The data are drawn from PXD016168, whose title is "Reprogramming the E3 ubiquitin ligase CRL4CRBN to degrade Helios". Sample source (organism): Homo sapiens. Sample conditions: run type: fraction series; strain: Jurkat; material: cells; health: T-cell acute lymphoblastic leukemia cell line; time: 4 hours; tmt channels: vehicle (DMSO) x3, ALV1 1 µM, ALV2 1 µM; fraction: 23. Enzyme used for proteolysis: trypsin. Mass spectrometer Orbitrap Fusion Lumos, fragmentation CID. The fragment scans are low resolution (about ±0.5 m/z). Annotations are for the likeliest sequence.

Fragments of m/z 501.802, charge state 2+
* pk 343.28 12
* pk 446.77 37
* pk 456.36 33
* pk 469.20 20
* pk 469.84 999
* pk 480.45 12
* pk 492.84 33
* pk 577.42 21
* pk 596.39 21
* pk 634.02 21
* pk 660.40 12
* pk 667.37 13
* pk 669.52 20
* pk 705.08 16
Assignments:
456.36 → b2 +(tmt)-IL
492.84 → parent-H2O^2+
Suggested sequence: (tmt)-ILPM(ox)AGR
Probability: 90%
Calculated mass: 1001.5895 Da
Intensity explained: 5%
Bond coverage: 1 of 6
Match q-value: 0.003
Protein: RNA polymerase-associated protein LEO1 (LEO1, Q8WVC0)
Precursor neutral mass: 1001.589 Da
Order taken from the database: I1-L2, P3-R7